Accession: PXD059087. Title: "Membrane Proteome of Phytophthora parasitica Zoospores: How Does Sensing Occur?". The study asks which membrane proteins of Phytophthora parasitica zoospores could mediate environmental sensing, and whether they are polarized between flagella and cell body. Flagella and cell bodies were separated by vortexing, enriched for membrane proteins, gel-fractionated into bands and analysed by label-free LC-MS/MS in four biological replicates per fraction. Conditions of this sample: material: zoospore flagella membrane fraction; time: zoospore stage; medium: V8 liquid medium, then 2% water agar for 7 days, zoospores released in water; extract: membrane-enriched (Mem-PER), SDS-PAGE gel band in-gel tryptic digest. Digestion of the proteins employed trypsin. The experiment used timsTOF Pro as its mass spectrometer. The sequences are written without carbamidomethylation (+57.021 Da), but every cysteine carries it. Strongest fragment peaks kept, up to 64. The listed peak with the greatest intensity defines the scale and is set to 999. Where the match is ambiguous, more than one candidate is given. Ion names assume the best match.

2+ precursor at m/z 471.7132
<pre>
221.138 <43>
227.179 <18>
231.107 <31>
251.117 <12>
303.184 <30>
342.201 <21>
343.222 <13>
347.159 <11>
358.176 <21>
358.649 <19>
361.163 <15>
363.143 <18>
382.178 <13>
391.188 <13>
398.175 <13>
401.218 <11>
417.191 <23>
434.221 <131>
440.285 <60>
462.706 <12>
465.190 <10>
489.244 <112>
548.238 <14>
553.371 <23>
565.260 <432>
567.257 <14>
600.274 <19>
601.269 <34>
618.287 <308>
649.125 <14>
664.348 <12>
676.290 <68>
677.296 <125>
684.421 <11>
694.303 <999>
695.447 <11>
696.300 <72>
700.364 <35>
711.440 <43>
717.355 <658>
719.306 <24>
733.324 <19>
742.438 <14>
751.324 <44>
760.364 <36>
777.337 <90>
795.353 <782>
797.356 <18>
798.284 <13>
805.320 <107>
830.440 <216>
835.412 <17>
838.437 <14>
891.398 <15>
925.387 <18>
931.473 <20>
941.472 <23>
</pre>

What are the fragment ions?
398.175 -> y6++; 417.191 -> y3-NH3; 434.221 -> y3; 462.706 -> prec-H2O++; 548.238 -> y4-NH3; 565.260 -> y4; 676.290 -> y5-H2O; 694.303 -> y5; 777.337 -> y6-H2O; 795.353 -> y6

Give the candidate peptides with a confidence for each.
1. FTEMMQR - near certain, 98%